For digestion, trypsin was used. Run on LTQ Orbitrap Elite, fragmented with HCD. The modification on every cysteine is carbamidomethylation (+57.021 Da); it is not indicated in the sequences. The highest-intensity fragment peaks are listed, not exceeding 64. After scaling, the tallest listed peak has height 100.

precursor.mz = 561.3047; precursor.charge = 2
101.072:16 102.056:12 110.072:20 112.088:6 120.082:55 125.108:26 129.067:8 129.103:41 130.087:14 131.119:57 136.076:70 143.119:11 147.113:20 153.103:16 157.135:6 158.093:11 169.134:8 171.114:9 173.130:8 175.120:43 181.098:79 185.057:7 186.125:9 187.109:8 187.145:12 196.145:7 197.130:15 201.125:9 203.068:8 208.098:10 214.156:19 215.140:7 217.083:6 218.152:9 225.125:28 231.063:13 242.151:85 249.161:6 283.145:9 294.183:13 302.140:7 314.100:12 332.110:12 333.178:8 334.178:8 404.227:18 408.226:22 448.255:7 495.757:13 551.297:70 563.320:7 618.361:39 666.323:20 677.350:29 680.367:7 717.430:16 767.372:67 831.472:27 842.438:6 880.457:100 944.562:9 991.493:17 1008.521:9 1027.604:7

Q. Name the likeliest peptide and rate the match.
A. IQITDFGTAR
ID confidence: 99%

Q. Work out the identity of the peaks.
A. y1 (175.120) | y4 (404.227) | y5 (551.297) | y6 (666.323) | y7 (767.372) | y8 (880.457) | y9 (1008.521) | b2 (242.151) | y1-17 (158.093) | y9-17 (991.493) | y9-18^2 (495.757) | b2-17 (225.125) | a2 (214.156) | internal IT-28 (187.145) | internal IT-18 (197.130) | internal IT (215.140) | internal TD (217.083) | imm(Q) (101.072) | imm(R-17) (112.088) | imm(F) (120.082)

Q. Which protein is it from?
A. Serine/threonine-protein kinase PKH2 (PKH2, Q5A3P6), residues 378 to 387.

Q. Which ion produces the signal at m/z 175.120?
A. The identity of the m/z 175.120 peak is y1: the last residue (R), charge 1+.

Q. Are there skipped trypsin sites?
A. Zero missed sites.